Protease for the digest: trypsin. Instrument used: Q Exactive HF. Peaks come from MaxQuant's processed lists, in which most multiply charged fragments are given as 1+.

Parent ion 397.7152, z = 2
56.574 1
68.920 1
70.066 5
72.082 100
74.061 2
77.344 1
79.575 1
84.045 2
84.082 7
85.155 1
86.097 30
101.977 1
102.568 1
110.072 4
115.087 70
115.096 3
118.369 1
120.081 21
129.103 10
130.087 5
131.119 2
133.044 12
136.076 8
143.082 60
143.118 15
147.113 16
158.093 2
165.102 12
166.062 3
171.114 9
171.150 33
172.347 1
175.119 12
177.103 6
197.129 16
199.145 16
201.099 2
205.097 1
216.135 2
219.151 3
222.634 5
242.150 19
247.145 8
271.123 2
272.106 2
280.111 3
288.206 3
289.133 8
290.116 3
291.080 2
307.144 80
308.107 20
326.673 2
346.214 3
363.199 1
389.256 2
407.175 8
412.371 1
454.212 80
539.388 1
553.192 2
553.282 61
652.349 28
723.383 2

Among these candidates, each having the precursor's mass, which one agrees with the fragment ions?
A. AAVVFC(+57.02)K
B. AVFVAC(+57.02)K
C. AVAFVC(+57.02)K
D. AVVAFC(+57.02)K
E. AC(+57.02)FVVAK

A - AAVVFC(+57.02)K.

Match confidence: confident
Peak labels: immonium V = 72.082; y2 = 307.144; y3 = 454.212; a2 = 115.087; y4 = 553.282; b2 = 143.082; int. VV-CO = 171.150; y5 = 652.349; immonium F = 120.081; int. FC(+57.02) = 308.107; b3 = 242.150; int. VV = 199.145; y1 = 147.113; int. AV-CO = 143.118; immonium C(cam) = 133.044; y1-H2O = 129.103; int. AV = 171.114; y2-H2O = 289.133; int. VFC(+57.02) = 407.175; int. VF = 247.145; immonium K-NH3 = 84.082; y1-NH3 = 130.087; y2-NH3 = 290.116; int. VVF = 346.214; int. VF-CO = 219.151; int. FC(+57.02)-CO = 280.111; y6 = 723.383